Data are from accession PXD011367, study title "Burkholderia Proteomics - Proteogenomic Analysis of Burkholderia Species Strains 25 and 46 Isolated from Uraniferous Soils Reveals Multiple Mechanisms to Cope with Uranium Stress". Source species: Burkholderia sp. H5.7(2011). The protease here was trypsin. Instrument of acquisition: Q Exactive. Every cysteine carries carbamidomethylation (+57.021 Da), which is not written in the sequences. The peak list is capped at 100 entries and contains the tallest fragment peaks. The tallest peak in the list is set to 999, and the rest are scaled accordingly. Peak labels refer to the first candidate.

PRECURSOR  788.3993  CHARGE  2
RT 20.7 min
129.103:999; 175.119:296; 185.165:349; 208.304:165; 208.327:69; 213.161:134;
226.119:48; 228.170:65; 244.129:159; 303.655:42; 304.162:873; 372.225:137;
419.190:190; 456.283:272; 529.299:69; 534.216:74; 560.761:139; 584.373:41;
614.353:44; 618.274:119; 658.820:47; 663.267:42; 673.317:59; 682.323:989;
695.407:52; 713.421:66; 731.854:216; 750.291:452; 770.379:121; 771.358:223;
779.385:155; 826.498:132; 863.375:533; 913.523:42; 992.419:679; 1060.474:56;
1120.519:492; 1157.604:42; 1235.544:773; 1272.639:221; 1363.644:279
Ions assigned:
| m/z | ion |
|---|---|
| 175.119 | y1 |
| 185.165 | a2 |
| 213.161 | b2 |
| 228.170 | internal VK |
| 244.129 | internal KD |
| 304.162 | y2 |
| 372.225 | internal KDK |
| 419.190 | y3 |
| 456.283 | b4 |
| 534.216 | y4 |
| 560.761 | y9++ |
| 584.373 | b5 |
| 618.274 | y10++ |
| 663.267 | y5 |
| 673.317 | y11-H2O++ |
| 682.323 | y11++ |
| 695.407 | b6-H2O |
| 713.421 | b6 |
| 731.854 | y12++ |
| 750.291 | y6 |
| 779.385 | precursor-H2O++ |
| 826.498 | b7 |
| 863.375 | y7 |
| 992.419 | y8 |
| 1120.519 | y9 |
| 1157.604 | b10 |
| 1235.544 | y10 |
| 1272.639 | b11 |
| 1363.644 | y11 |
Sequences that fit:
* LVKDKEISEDDER	high
Formula: C65H110N18O27 | Theoretical neutral mass: 1574.7788 Da | Precursor mass error: +3.3 ppm | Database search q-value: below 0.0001